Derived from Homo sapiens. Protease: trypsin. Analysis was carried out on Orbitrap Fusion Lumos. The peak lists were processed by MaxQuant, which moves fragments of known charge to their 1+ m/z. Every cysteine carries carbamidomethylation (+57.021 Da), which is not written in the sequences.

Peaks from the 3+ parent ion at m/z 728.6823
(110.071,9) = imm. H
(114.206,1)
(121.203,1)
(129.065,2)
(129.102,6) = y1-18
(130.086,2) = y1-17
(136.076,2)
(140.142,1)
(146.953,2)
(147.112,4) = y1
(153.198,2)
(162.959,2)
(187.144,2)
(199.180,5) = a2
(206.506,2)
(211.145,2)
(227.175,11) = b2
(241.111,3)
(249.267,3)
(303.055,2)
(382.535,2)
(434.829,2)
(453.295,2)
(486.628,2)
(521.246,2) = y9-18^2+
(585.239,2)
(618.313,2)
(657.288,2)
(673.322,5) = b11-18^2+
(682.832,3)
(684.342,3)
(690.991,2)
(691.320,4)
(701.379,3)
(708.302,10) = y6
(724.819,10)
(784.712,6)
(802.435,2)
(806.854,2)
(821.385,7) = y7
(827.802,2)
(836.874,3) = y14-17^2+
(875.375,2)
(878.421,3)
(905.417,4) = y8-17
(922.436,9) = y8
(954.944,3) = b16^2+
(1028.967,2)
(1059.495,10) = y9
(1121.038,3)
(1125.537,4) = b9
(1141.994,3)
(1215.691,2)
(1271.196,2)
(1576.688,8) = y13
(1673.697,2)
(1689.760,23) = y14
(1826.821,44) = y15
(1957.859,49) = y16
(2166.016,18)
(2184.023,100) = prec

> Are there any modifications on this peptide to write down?
No modification to report.

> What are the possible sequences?
1. LLMHLEEMQHTISTDEEK [99%]

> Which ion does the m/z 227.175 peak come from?
The ion at m/z 227.175 is b2, corresponding to the first 2 residues (LL), charge 1+.